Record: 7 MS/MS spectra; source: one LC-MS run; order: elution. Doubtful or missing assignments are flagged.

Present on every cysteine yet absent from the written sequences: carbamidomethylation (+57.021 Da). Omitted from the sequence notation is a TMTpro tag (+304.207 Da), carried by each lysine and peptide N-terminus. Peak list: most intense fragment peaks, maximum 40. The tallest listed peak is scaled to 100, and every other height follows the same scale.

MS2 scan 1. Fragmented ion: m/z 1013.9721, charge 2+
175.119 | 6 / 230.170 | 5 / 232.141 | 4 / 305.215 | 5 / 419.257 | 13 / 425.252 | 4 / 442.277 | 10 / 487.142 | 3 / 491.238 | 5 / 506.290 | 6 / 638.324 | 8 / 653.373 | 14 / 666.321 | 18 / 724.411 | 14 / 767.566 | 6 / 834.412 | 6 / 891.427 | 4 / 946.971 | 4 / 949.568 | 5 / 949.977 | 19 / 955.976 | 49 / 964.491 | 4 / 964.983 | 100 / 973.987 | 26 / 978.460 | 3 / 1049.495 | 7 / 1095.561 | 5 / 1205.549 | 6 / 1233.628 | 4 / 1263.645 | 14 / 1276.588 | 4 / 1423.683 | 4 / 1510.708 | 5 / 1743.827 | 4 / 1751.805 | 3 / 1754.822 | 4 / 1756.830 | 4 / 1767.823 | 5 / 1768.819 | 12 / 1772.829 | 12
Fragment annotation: {"y1": 175.119, "y2": 232.141, "cleaved tag": 305.215, "b1": 419.257, "y4-NH3": 425.252, "y4": 442.277, "b2": 506.290, "a3": 638.324, "y6": 653.373, "b3": 666.321, "y7": 724.411, "b5": 834.412, "b6": 891.427, "parent-H3PO4++": 964.983, "b7": 978.460, "b8": 1049.495, "y12-H3PO4": 1095.561, "b10-H3PO4": 1205.549, "y14-H3PO4": 1263.645, "b11-H3PO4": 1276.588, "y15-H3PO4": 1423.683, "y16-H3PO4": 1510.708}
Sequence: NSCPAGSASS(ph)APNPLGR - 65%; else NSCPAGSAS(ph)SAPNPLGR - 30%
Same sequence; the site is what is uncertain.
Source protein: Coiled-coil domain-containing protein 177 (Ccdc177, Q3UHB8); Measured neutral mass: 2025.930 Da

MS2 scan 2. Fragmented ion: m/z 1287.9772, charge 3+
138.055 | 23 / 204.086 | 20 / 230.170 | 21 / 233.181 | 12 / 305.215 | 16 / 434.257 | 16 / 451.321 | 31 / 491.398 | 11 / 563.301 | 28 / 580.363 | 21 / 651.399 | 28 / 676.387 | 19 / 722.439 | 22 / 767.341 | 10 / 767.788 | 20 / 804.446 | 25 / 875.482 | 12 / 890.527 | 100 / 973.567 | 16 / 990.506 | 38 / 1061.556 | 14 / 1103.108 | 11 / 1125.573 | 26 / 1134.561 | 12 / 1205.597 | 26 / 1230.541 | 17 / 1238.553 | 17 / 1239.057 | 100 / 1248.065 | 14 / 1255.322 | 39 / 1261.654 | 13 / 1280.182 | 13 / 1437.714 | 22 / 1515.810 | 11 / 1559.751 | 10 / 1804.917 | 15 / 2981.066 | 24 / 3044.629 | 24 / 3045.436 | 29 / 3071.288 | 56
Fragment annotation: {"cleaved tag": 305.215, "b1": 434.257, "y1": 451.321, "b2": 563.301, "y2": 580.363, "y3": 651.399, "b3": 676.387, "y4": 722.439, "b4": 804.446, "b5": 875.482, "y6": 890.527, "y7-H3PO4": 973.567, "b6": 990.506, "y17-H3PO4++": 1103.108, "b16++": 1125.573, "b8": 1134.561, "b9": 1205.597, "parent-H3PO4+++": 1255.322, "y21-H3PO4++": 1280.182, "b24-H3PO4++": 1437.714, "b13": 1559.751}
Sequence: EELQAN(deam)GSAPAADKEEPASGSAAT(ph)PAAAEK - 90%
Elemental formula: C142[13C]21H265N36[15N]6O62P; Calculated mass: 3860.9139 Da; Precursor error: -1.1 ppm; Bonds covered: 15 of 29; Source protein: Myristoylated alanine-rich C-kinase substrate (Marcks, P26645); Measured neutral mass: 3860.910 Da

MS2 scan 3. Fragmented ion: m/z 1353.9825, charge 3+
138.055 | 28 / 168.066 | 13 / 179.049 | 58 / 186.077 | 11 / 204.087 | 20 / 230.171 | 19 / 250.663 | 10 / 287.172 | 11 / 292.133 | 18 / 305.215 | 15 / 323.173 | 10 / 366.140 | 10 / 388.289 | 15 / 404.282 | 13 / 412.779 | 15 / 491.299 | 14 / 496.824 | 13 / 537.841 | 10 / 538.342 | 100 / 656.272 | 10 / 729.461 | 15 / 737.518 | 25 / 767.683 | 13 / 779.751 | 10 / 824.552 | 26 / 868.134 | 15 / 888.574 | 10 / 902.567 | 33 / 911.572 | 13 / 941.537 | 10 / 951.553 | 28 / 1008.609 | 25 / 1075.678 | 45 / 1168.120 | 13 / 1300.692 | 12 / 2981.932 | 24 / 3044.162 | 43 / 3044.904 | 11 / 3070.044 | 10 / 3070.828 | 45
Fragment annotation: {"y1": 179.049, "y2": 292.133, "cleaved tag": 305.215, "b2++": 412.779, "b4++": 496.824, "b5-H3PO4++": 538.342, "y6": 656.272, "internal PQAK": 729.461, "b1": 737.518, "b2": 824.552, "b9-H3PO4++": 902.567, "internal PQAKPD": 941.537, "b9++": 951.553, "b11-H3PO4++": 1008.609, "b5-H3PO4": 1075.678}
Sequence: KSPAT(ph)PQAKPDGAAGMAAEEEEDEYSGGLC at M+1 - 90%
Elemental formula: C150[13C]21H272N37[15N]6O63PS2; Calculated mass: 4057.9108 Da; Bonds covered: 7 of 29; Source protein: Gamma-soluble NSF attachment protein (Napg, Q9CWZ7); Measured neutral mass: 4058.926 Da (M+1 peak)

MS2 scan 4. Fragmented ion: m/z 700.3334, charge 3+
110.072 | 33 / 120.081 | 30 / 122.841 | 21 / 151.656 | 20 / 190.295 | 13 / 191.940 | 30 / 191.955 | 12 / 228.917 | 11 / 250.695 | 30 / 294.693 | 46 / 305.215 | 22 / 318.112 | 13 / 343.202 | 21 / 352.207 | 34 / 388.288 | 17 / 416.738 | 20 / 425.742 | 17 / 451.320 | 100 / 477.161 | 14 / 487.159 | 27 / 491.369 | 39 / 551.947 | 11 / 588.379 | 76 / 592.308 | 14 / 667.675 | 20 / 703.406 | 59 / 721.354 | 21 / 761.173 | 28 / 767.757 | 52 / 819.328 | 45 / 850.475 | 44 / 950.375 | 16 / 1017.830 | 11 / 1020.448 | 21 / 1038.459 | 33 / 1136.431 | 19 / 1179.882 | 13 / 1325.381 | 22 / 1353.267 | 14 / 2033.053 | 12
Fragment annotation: {"imm. H": 110.072, "imm. F": 120.081, "y2++": 294.693, "cleaved tag": 305.215, "internal MEG": 318.112, "y3++": 352.207, "y4++": 425.742, "y1": 451.320, "y2": 588.379, "b3-H3PO4": 592.308, "parent-H3PO4+++": 667.675, "y3": 703.406, "b4-H3PO4": 721.354, "b4": 819.328, "y4": 850.475, "b5": 950.375, "b7-H3PO4": 1038.459, "b7": 1136.431}
Sequence: S(ph)SMEMEGIFN(deam)HK - 85%
Elemental formula: C75[13C]14H142N17[15N]4O30PS2; Calculated mass: 2097.9762 Da; Precursor error: +1.1 ppm; Bonds covered: 7 of 11; Source protein: Triple functional domain protein (Trio, Q0KL02); Measured neutral mass: 2097.978 Da

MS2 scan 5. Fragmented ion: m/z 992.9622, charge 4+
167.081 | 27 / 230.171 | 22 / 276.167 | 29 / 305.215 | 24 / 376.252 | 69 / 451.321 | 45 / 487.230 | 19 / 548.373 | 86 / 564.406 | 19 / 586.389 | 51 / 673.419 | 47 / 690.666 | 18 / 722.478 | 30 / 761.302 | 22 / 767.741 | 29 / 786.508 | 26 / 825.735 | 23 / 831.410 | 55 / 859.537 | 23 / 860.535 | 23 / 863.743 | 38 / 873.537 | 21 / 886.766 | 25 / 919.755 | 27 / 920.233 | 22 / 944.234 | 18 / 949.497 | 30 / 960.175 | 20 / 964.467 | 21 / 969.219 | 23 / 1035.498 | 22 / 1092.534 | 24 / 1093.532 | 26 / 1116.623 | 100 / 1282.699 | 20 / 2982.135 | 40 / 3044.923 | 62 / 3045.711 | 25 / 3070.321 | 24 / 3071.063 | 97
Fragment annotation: {"cleaved tag": 305.215, "b1": 376.252, "y1": 451.321, "y2": 548.373, "b3": 586.389, "b4": 673.419, "b5": 786.508, "b6": 873.537, "y16-H3PO4++": 1035.498, "b8": 1116.623, "b10-H3PO4": 1282.699}
Sequence: APISLSQDPS(ph)PPLNGSTTSCGPDRRT(ph)PS(ph)PK - 35%; else APISLSQDPS(ph)PPLNGS(ph)TTSCGPDRRTPS(ph)PK - 10%; else APISLSQDPS(ph)PPLNGSTTS(ph)CGPDRRTPS(ph)PK - 10%; else APISLSQDPS(ph)PPLNGSTT(ph)SCGPDRRTPS(ph)PK - 5%
Same sequence; the site is what is uncertain.
Measured neutral mass: 3967.820 Da

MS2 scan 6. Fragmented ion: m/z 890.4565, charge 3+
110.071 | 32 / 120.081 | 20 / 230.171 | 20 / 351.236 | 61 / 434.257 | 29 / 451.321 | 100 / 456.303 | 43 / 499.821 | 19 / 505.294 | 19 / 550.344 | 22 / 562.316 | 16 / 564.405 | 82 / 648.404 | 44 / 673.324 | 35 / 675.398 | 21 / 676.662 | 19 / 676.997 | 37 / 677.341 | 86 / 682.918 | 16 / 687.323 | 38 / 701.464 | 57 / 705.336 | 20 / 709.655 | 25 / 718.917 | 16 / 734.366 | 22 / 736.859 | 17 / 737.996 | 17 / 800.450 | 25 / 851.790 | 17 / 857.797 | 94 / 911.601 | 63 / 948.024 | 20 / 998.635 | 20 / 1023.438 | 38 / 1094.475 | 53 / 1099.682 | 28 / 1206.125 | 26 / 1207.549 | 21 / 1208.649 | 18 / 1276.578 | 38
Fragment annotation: {"imm. H": 110.071, "y3++": 351.236, "b1": 434.257, "y1": 451.321, "y5++": 456.303, "y6++": 499.821, "b2": 505.294, "y7++": 550.344, "b3": 562.316, "y2": 564.405, "y9++": 648.404, "b4": 677.341, "y10-H3PO4++": 682.918, "y3": 701.464, "b5": 734.366, "parent-H3PO4+++": 857.797, "y5": 911.601, "y15-H3PO4++": 948.024, "y6": 998.635, "b7": 1023.438, "b8": 1094.475, "y7": 1099.682, "b9": 1207.549, "b10-H3PO4": 1276.578}
Sequence: EAGN(deam)GCEAIS(ph)PVTSPLHLK - 90%
Elemental formula: C100[13C]14H188N25[15N]4O39PS; Calculated mass: 2668.3429 Da; Precursor error: +1.8 ppm; Bonds covered: 15 of 18; Source protein: Protocadherin-19 (Pcdh19, Q80TF3); Measured neutral mass: 2668.348 Da

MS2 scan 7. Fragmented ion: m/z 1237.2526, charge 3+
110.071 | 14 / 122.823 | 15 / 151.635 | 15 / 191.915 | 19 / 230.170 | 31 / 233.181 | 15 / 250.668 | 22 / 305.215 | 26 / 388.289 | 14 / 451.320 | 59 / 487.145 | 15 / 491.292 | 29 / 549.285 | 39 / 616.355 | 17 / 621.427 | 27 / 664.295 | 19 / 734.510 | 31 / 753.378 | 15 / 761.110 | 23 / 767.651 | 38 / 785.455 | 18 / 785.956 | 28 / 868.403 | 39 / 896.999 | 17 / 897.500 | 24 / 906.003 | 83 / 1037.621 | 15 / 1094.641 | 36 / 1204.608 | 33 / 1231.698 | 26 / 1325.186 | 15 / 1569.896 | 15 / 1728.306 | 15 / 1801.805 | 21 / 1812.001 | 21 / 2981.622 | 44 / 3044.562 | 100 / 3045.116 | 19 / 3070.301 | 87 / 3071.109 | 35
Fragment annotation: {"imm. H": 110.071, "cleaved tag": 305.215, "y1": 451.320, "b2": 549.285, "y9++": 616.355, "y3": 621.427, "y4": 734.510, "b4": 753.378, "y12++": 785.455, "y12++ M+1": 785.956, "b5": 868.403, "y15-H2O++": 896.999, "y15-NH3++": 897.500, "y15++": 906.003, "y7": 1037.621, "y8": 1094.641, "y9": 1231.698, "y12": 1569.896, "b26-H2O": 3070.301}
Sequence: EDGFDFS(ph)NEADSSIPGSPIQHGSTDLGIK at M+1 - 55%; else EDGFDFS(ph)N(deam)EADSSIPGSPIQHGSTDLGIK - 15%; else EDGFDFSNEADSSIPGS(ph)PIQHGSTDLGIK at M+1 - 5%
Measured neutral mass: 3708.736 Da (M+1 peak)

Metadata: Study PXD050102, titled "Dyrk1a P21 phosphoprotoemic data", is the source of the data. The analysed material came from Mus musculus. Sample conditions: material: whole brain; time: postnatal day 21; extract: phosphopeptide immunoaffinity enrichment. The digesting enzyme was trypsin. Mass spectrometer Orbitrap Fusion, fragmentation HCD.